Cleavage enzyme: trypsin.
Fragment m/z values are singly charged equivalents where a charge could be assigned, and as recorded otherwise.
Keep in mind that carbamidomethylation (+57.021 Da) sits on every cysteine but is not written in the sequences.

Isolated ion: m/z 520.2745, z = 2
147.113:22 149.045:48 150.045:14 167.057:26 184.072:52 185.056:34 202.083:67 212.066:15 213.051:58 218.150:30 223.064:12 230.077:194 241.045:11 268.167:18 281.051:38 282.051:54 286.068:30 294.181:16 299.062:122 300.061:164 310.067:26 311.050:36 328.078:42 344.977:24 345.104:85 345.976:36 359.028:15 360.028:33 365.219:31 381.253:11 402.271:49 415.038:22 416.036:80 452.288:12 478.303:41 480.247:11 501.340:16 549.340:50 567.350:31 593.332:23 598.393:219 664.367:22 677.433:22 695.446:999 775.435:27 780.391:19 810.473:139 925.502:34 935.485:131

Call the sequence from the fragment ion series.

Charge 2+ and m/z 520.2745 put the neutral mass of the precursor at 1038.534 Da.

y series read C-terminus first; origin at water plus a proton (19.018):
y1 147.113: +128.095 = K
y2 218.150: +71.037 = A
y4 402.271: +184.121 = a gap consistent with A + L/I
y5 501.340: +99.069 = V
y6 598.393: +97.053 = P
y7 695.446: +97.053 = P
y8 810.473: +115.027 = D
y9 925.502: +115.029 = D
Difference between MH+ and the last y ion: 114.04 = N

Here is the b series, read from the N-terminus and starting from a proton (1.007):
b2 230.077: +229.070 = a gap consistent with D + N
b3 345.104: +115.027 = D

From these steps alone: NDDPPV{184.121}AK.

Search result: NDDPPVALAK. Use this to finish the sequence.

184.121: AL, 184.121 by calculation
Its calculated mass is 1038.535 Da, and the precursor gives 1038.534.

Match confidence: 99%
What each peak is: y1+ 147.113 | a2+ 202.083 | b2-H2O+ 212.066 | b2-NH3+ 213.051 | y2+ 218.150 | b2+ 230.077 | int PVA 268.167 | int PPV 294.181 | b3-NH3+ 328.078 | b3+ 345.104 | int PPVA 365.219 | int PVAL 381.253 | y4+ 402.271 | int PVALA 452.288 | int PPVAL 478.303 | y5+ 501.340 | int PPVALA 549.340 | y6+ 598.393 | y7+ 695.446 | y8+ 810.473 | y9+ 925.502